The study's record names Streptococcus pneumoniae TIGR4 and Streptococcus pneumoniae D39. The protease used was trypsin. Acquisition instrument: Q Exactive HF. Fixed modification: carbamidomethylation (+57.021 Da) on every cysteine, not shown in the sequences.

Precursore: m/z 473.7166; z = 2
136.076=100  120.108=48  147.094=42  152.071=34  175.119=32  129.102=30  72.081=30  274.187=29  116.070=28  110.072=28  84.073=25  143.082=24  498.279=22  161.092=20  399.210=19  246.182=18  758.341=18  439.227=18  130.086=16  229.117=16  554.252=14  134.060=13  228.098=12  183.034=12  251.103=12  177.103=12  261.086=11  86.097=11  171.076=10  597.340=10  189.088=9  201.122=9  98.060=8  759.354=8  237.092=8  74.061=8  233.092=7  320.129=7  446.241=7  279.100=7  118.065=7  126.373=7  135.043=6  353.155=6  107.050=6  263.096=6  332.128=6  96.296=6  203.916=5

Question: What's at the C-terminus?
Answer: Arginine, symbol R.

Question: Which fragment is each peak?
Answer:
175.119,y1 +R
439.227,y3 +YT
554.252,y4 +D
758.341,y6 +GF
189.088,b2 +ST
171.076,b2-H2O
228.098,b3-H2O
161.092,a2
74.061,imm T
136.076,imm Y

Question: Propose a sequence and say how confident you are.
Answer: STGFDYTR, probability 95%

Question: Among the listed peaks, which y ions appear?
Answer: y1, y3, y4 and y6.

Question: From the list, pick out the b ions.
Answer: b2.

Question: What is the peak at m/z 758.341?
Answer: The identity of the m/z 758.341 peak is y6: the last 6 residues (GFDYTR), charge 1+.

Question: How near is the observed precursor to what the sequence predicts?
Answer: Referenced to the computed m/z of 473.7169, the error is -0.6 ppm.